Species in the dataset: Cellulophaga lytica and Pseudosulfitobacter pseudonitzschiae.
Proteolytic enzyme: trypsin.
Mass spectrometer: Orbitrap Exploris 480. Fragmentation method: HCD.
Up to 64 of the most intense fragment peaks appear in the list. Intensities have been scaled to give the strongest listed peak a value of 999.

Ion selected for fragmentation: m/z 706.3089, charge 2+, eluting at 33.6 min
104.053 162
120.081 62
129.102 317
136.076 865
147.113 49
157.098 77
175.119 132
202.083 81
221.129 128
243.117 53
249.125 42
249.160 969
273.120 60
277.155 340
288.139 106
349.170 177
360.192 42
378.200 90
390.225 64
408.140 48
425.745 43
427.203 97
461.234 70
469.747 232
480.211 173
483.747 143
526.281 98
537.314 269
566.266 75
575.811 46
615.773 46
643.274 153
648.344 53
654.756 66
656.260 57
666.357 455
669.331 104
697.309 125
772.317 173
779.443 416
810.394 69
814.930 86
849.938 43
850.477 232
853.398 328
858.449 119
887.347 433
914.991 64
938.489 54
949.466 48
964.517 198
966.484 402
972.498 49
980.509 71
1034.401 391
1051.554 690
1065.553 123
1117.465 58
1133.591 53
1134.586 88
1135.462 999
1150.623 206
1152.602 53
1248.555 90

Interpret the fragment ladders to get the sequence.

Precursor (2+) at m/z 706.3089: neutral mass 1410.603 Da.

y ions in order from the C-terminus, measured from water plus a proton (19.018):
y1 147.113: +128.095 = K
y3 349.170: +202.057 = possibly D + S
y4 480.211: +131.041 = M
y5 643.274: +163.063 = Y
y6 772.317: +129.043 = E
y7 887.347: +115.030 = D
y8 1034.401: +147.054 = F
y9 1135.462: +101.061 = T
y10 1248.555: +113.093 = L/I
Going from the last y ion to the whole peptide (MH+): 163.06 = Y

b series from the N-terminal end, starting value H+ (1.007):
b2 277.155: +276.148 = possibly L/I + Y
b3 378.200: +101.045 = T

Sequence with mass gaps: YLTFDEYM{202.057}K. I and L are not distinguished.

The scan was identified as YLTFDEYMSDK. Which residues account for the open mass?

202.057: SD, 202.059 by calculation
Peptide mass: 1410.601 Da (calculated).

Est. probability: 99%
Peak assignments: 1135.462 -> y9 | 249.160 -> a2 | 136.076 -> imm(Y) | 887.347 -> y7 | 1034.401 -> y8 | 277.155 -> b2 | 129.102 -> y1-H2O | 349.170 -> y3 | 772.317 -> y6 | 480.211 -> y4 | 104.053 -> imm(M) | 643.274 -> y5 | 221.129 -> int(TF-CO) | 697.309 -> p-H2O(2+) | 378.200 -> b3 | 1248.555 -> y10 | 120.081 -> imm(F) | 1117.465 -> y9-H2O | 147.113 -> y1 | 408.140 -> int(DEY) | 615.773 -> y10-H2O(2+) | 360.192 -> b3-H2O | 249.125 -> int(TF)
Likely also present: GVMLSHNNLVSNALESFKR [z=3] - 157.098 -> b2 | 175.119 -> y1 | 288.139 -> b3 | 537.314 -> y4 | 666.357 -> y5 | 779.443 -> y6 | 850.477 -> y7 | 853.398 -> b8 | 964.517 -> y8 | 966.484 -> b9 | 1051.554 -> y9 | 1065.553 -> b10 | 1150.623 -> y10